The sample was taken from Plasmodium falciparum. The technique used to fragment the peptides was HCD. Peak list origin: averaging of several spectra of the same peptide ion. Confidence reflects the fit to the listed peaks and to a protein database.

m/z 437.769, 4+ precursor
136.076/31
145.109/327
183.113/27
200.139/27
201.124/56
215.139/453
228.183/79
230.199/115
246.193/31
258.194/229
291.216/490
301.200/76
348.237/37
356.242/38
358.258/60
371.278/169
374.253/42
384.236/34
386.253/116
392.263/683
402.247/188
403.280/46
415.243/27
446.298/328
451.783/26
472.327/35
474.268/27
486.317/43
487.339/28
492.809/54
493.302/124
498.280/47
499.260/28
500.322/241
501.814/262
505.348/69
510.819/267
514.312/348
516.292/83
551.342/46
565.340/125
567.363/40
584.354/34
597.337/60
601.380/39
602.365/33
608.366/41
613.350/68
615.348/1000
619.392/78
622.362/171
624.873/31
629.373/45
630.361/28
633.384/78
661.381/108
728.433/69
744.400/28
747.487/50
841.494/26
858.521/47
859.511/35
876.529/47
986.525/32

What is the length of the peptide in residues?
Residue count: 11.

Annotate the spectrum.
145.109 (intact tag), 215.139 (internal LT), 230.199 (a1), 258.194 (b1), 291.216 (y1), 371.278 (b2), 374.253 (y2-H2O), 384.236 (internal EK(itraq4)-H2O), 392.263 (y2), 402.247 (internal EK(itraq4)), 446.298 (y5++), 472.327 (a3), 487.339 (y3-H2O), 498.280 (internal EK(itraq4)N-H2O), 500.322 (b3), 501.814 (y6-H2O++), 505.348 (y3), 510.819 (y6++), 516.292 (internal EK(itraq4)N), 565.340 (b7++), 567.363 (y7++), 597.337 (b4-H2O), 601.380 (y4-H2O), 602.365 (y4-NH3), 615.348 (b4), 619.392 (y4), 622.362 (b8++), 624.873 (y8++), 629.373 (internal IEK(itraq4)N), 630.361 (internal DIEK(itraq4)), 728.433 (b5)

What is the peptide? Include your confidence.
(itraq4)-ILEDIEK(itraq4)NLTK(itraq4), confident